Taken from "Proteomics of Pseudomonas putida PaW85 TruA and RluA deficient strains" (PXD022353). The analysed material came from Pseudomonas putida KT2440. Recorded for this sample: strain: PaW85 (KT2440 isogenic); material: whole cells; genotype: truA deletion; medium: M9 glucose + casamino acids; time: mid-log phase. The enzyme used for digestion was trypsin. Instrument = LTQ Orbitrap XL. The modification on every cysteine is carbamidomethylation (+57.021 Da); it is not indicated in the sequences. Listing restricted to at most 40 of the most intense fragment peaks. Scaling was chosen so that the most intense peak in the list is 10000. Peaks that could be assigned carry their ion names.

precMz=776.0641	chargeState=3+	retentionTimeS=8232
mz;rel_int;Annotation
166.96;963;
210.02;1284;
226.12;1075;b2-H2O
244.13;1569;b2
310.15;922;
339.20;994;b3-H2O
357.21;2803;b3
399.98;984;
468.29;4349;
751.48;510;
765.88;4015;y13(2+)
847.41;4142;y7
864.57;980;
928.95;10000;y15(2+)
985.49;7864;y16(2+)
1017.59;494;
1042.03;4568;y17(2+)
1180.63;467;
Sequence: DKLIYYPTVTREPFENQGR, probability 90%
Chemical formula: C105H160N28O32
Mass error: -2.1 ppm
Share of listed intensity explained: 77%
Bonds covered: 5 of 18
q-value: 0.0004
Source protein: Ferredoxin--NADP reductase (fpr-I, Q88MD5)
Position in protein: 173-191
Order not shown by the fragments: D1-K2, P7-E12, P13-R19